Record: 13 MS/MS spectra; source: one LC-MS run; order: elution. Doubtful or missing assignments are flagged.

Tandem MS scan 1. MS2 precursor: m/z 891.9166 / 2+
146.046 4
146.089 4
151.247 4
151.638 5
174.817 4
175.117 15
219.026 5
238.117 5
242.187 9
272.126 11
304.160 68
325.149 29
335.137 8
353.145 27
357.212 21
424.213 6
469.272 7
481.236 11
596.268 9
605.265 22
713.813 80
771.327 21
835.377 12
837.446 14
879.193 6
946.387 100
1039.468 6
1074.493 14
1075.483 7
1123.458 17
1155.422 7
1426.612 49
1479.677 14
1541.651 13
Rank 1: IKDPD[-18.0106]ASKPEDWDER [70%]; or IKDPDAS[-18.0106]KPEDWDER [15%]; or other [15%]
Fragment annotation, assuming the first: 175.117 is y1, 242.187 is b2, 304.160 is y2, 353.145 is int PD[-18.0106]AS, 357.212 is b3, 481.236 is int PD[-18.0106]ASK, 605.265 is y4, 713.813 is y12 2+, 771.327 is y13 2+, 835.377 is y14 2+, 837.446 is b8, 946.387 is y7, 1074.493 is y8, 1426.612 is y12, 1479.677 is b13, 1541.651 is y13

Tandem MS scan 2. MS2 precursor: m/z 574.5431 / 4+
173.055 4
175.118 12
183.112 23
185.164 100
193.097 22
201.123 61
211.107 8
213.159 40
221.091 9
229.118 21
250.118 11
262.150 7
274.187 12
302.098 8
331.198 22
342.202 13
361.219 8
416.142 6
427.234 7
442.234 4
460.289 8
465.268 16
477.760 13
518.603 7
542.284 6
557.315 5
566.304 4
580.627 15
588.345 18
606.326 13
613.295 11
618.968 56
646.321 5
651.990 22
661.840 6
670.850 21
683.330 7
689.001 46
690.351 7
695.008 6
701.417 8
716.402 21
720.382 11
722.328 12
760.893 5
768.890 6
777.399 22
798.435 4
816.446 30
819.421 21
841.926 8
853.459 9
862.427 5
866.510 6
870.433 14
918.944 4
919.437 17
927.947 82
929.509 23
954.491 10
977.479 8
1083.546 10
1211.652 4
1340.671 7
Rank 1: LVEVN[+0.9840]GENVEKETHQQVVSR [99%]
Modifications: deamidation on N5; Monoisotopic mass: 2294.1503 Da
Fragment annotation: 173.055 is int N[+0.9840]G, 175.118 is y1, 185.164 is a2, 201.123 is int VE-CO, 211.107 is int VE-H2O, 213.159 is b2, 229.118 is int VE, 262.150 is y2, 302.098 is int N[+0.9840]GE, 342.202 is b3, 361.219 is y3, 416.142 is int N[+0.9840]GEN, 427.234 is y7 2+, 460.289 is y4, 477.760 is y8 2+, 518.603 is y13 3+, 542.284 is y9 2+, 580.627 is y15 3+, 588.345 is y5, 606.326 is y10 2+, 618.968 is y16 3+, 651.990 is y17 3+, 661.840 is y11-H2O 2+, 670.850 is y11 2+, 695.008 is y18 3+, 716.402 is y6, 720.382 is y12 2+, 768.890 is y13-NH3 2+, 777.399 is y13 2+, 841.926 is y14 2+, 853.459 is y7, 870.433 is y15 2+, 918.944 is y16-H2O 2+, 919.437 is y16-NH3 2+, 927.947 is y16 2+, 977.479 is y17 2+, 1083.546 is y9, 1211.652 is y10

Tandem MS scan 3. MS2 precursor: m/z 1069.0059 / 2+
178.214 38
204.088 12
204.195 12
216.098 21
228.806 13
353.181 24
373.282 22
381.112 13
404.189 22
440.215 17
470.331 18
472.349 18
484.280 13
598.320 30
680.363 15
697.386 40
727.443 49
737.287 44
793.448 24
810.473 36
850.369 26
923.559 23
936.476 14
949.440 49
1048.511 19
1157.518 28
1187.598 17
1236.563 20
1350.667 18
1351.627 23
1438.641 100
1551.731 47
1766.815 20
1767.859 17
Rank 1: ELQSQISDTSVVLSMDNS[+27.9949]R [85%]; or other [15%]
Modifications: formylation on S18; Monoisotopic mass: 2136.0005 Da
Fragment annotation: 216.098 is int QS, 353.181 is b3-H2O, 404.189 is y3, 440.215 is b4-H2O, 737.287 is y6, 850.369 is y7, 949.440 is y8, 1048.511 is y9, 1351.627 is y12, 1438.641 is y13, 1551.731 is y14, 1766.815 is y16

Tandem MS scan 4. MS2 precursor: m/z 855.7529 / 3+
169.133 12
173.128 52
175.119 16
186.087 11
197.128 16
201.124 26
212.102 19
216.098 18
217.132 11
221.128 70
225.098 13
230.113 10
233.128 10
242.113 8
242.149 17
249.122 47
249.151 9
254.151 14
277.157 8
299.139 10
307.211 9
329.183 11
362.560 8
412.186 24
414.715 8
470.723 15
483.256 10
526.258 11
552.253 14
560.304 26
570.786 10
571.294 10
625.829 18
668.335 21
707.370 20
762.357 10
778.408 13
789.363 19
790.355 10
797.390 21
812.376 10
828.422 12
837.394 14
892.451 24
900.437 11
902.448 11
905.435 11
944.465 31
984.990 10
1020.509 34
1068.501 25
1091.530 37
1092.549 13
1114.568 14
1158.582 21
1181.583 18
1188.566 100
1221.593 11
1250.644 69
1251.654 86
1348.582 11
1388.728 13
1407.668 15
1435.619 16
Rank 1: TVQTAAANAASTAASSAAQNAFKGN[+0.9840]QI [85%]; or other [15%]
Modifications: deamidation on N25; Monoisotopic mass: 2564.2467 Da
Fragment annotation: 173.128 is a2, 201.124 is b2, 212.102 is int AAS-H2O, 230.113 is int AAS, 242.149 is y2-H2O, 329.183 is b3, 483.256 is b5-H2O, 560.304 is y5, 707.370 is y6, 778.408 is y7, 828.422 is b9, 892.451 is y8, 1020.509 is y9, 1068.501 is y23 2+, 1091.530 is y10, 1158.582 is b13, 1407.668 is y14

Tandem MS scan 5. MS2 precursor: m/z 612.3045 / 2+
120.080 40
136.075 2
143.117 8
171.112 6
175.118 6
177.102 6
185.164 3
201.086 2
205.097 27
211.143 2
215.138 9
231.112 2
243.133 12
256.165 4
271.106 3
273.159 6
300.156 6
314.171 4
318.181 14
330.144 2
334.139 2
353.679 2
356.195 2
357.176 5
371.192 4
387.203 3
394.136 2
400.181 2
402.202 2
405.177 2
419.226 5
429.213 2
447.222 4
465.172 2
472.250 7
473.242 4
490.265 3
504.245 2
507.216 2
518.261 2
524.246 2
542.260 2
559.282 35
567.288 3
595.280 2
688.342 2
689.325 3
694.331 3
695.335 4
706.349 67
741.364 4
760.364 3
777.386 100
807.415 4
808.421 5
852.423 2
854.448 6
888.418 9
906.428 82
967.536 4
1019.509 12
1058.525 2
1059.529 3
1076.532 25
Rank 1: FGLEAFSD[-18.0106]SLR [60%]; or FGLEAFSDS[-18.0106]LR [15%]; or FGLEAFS[-18.0106]DSLR [10%]
Fragment annotation, assuming the first: 120.080 is immonium F, 143.117 is int GL-CO, 171.112 is int GL, 175.118 is y1, 177.102 is a2, 201.086 is int EA, 205.097 is b2, 215.138 is int LE-CO, 243.133 is int LE, 300.156 is int GLE, 314.171 is int LEA, 318.181 is b3, 353.679 is y6 2+, 371.192 is int GLEA, 419.226 is a4, 429.213 is b4-H2O, 447.222 is b4, 472.250 is y4, 490.265 is a5, 518.261 is b5, 542.260 is y5-NH3, 559.282 is y5, 688.342 is y6-H2O, 689.325 is y6-NH3, 706.349 is y6, 760.364 is y7-NH3, 777.386 is y7, 888.418 is y8-H2O, 906.428 is y8, 1019.509 is y9, 1058.525 is y10-H2O, 1059.529 is y10-H2O isotope, 1076.532 is y10

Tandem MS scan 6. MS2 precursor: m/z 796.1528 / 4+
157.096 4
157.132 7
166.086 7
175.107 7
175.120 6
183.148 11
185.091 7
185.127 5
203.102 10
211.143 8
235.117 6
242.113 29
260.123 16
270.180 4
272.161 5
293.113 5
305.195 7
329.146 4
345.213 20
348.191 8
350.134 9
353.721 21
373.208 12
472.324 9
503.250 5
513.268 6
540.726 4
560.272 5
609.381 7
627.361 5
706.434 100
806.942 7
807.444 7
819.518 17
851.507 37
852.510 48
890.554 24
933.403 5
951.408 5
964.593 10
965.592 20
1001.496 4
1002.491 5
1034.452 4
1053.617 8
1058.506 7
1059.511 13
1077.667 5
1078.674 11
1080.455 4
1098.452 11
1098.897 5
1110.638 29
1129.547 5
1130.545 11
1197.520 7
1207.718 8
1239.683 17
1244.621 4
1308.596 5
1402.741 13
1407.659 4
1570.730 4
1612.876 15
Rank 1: none found

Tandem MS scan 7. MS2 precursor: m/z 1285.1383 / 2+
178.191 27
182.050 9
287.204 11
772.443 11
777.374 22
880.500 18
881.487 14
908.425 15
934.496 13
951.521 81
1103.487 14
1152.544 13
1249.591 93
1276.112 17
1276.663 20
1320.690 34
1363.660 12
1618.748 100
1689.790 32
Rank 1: KPADLQNLAPGTNPPFMTFD[-18.0106]GEVK [25%]; or KPADLQNLAPGTNPPFMT[-18.0106]FDGEVK [10%]; or other [65%]
Fragment annotation, assuming the first: 777.374 is y7, 880.500 is b8, 908.425 is y8, 934.496 is b9-NH3, 951.521 is b9, 1152.544 is y10, 1249.591 is y11, 1276.112 is precursor-H2O 2+, 1320.690 is b13, 1363.660 is y12, 1618.748 is y15, 1689.790 is y16

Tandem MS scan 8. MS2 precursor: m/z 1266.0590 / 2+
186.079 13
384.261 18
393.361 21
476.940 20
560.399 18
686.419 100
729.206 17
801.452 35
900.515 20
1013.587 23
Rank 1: SGDPEEEEEEEEELVDPLTTVR [60%]; or other [40%]
Fragment annotation: 686.419 is y6, 801.452 is y7, 900.515 is y8, 1013.587 is y9

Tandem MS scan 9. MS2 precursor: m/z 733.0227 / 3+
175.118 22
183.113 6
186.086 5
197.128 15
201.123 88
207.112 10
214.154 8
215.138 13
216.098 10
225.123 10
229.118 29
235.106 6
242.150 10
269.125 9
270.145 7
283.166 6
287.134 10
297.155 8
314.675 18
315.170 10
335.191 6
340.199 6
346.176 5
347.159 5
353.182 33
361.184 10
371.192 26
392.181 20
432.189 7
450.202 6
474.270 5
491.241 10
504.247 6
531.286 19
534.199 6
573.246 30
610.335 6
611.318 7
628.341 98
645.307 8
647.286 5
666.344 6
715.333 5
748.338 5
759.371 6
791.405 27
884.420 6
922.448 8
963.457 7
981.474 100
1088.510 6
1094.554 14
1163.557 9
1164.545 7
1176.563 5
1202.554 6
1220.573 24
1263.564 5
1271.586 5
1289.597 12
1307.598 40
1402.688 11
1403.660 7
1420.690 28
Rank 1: DLYANTVLSGGT[-18.0106]TMYPGIADR [45%]; or DLYANTVLSGGTT[-18.0106]MYPGIADR [45%]
Fragment annotation, assuming the first: 175.118 is y1, 186.086 is int AN, 201.123 is a2, 207.112 is int YA-CO, 216.098 is int NT, 229.118 is b2, 235.106 is int YA, 242.150 is int GIA, 269.125 is int ANT-H2O, 287.134 is int ANT, 314.675 is y6 2+, 361.184 is y3, 392.181 is b3, 450.202 is int YANT, 474.270 is y4, 531.286 is y5, 610.335 is y6-H2O, 611.318 is y6-NH3, 628.341 is y6, 645.307 is y13-H2O 2+, 759.371 is b7-H2O, 791.405 is y7, 922.448 is y8, 1088.510 is y10-H2O, 1163.557 is y11, 1202.554 is y12-H2O, 1220.573 is y12, 1289.597 is y13-H2O, 1307.598 is y13, 1402.688 is y14-H2O, 1403.660 is y14-NH3, 1420.690 is y14

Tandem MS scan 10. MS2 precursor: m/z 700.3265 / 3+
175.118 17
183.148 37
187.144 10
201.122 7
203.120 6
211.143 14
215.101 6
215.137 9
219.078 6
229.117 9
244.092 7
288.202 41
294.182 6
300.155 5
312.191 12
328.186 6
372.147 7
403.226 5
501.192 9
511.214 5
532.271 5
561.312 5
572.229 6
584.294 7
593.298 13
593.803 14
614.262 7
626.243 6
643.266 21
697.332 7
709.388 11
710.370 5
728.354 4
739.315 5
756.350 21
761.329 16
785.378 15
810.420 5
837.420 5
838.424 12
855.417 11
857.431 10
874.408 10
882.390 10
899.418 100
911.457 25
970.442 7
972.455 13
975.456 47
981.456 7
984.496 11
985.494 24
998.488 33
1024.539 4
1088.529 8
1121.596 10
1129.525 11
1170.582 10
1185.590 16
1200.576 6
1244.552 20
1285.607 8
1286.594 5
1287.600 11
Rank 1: DQQEAALVDMVND[-18.0106]GVEDLR [85%]; or other [15%]
Modifications: dehydration on D13; Monoisotopic mass: 2097.9637 Da
Fragment annotation: 175.118 is y1, 201.122 is int VE-CO, 215.101 is int VD, 229.117 is int VE, 244.092 is b2, 288.202 is y2, 328.186 is int LVD, 372.147 is b3, 403.226 is y3, 501.192 is b4, 532.271 is y4, 572.229 is b5, 614.262 is y11-NH3 2+, 626.243 is b6-NH3, 643.266 is b6, 728.354 is a7, 756.350 is b7, 785.378 is y7, 855.417 is b8, 882.390 is y8-NH3, 899.418 is y8, 970.442 is b9, 981.456 is y9-NH3, 998.488 is y9, 1129.525 is y10, 1244.552 is y11

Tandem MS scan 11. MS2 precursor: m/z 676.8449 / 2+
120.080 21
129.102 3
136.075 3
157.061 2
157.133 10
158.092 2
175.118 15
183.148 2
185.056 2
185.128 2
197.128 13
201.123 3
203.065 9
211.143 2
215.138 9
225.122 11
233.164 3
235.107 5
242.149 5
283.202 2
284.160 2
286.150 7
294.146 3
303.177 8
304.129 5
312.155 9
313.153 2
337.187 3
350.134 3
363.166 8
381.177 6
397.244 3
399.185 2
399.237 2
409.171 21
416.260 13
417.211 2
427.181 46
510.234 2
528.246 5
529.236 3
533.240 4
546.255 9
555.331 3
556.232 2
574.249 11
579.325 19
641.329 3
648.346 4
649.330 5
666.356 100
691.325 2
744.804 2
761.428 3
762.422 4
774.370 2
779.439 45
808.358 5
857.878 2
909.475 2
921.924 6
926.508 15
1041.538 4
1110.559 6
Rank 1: ELS[-18.0106]DFISYLQR [80%]; or E[-18.0106]LSDFISYLQR [10%]
Fragment annotation, assuming the first: 120.080 is immonium F, 136.075 is immonium Y, 157.061 is int S[-18.0106]D-CO, 158.092 is y1-NH3, 175.118 is y1, 185.056 is int S[-18.0106]D, 201.123 is int IS, 215.138 is a2, 225.122 is b2-H2O, 242.149 is int LQ, 284.160 is a3, 286.150 is y2-NH3, 294.146 is b3-H2O, 303.177 is y2, 312.155 is b3, 399.185 is a4, 399.237 is y3-NH3, 409.171 is b4-H2O, 416.260 is y3, 427.181 is b4, 546.255 is a5, 574.249 is b5, 579.325 is y4, 648.346 is y5-H2O, 649.330 is y5-NH3, 666.356 is y5, 761.428 is y6-H2O, 774.370 is b7, 779.439 is y6, 909.475 is y7-NH3, 926.508 is y7, 1041.538 is y8, 1110.559 is y9

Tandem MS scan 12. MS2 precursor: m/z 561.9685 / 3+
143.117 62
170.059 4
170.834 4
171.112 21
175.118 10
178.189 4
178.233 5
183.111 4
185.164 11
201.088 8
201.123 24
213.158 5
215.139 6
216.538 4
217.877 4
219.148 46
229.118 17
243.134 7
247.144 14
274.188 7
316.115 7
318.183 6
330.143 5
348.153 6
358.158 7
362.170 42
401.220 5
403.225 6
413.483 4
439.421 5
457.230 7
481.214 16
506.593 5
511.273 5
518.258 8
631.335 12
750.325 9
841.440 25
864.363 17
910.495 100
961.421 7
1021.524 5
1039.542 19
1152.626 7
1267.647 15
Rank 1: AVFVDLEPT[-18.0106]VIDEVR [85%]; or other [15%]
Modifications: dehydration on T9; Monoisotopic mass: 1682.8879 Da
Fragment annotation: 143.117 is a2, 171.112 is b2, 175.118 is y1, 183.111 is int T[-18.0106]V, 185.164 is int VI-CO, 201.123 is int DL-CO, 213.158 is int VI, 215.139 is int LE-CO, 219.148 is int VF-CO, 229.118 is int DL, 243.134 is int LE, 247.144 is int VF, 274.188 is y2, 318.183 is b3, 358.158 is int DLE, 362.170 is int FVD, 403.225 is y3, 457.230 is int VDLE, 511.273 is y9-H2O 2+, 518.258 is y4, 631.335 is y5, 910.495 is y8, 1021.524 is y9-H2O, 1039.542 is y9, 1152.626 is y10, 1267.647 is y11

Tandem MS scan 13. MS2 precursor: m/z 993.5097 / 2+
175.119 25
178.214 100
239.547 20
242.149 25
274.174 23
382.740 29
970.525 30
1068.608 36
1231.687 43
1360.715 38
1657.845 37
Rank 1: IQSPEAEYVDLLLNPER [90%]
Modifications: none; Monoisotopic mass: 1985.0106 Da
Fragment annotation: 175.119 is y1, 242.149 is b2, 1068.608 is y9, 1231.687 is y10, 1360.715 is y11, 1657.845 is y14

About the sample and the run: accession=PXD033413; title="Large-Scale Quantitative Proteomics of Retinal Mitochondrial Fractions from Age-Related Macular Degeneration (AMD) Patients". Species: Homo sapiens. The sample: material: retinal pigment epithelium, organelle-enriched fraction; clinical group: early AMD (Minnesota Grading System stage 2). Protein cleavage by trypsin. Acquired on Orbitrap Fusion Lumos.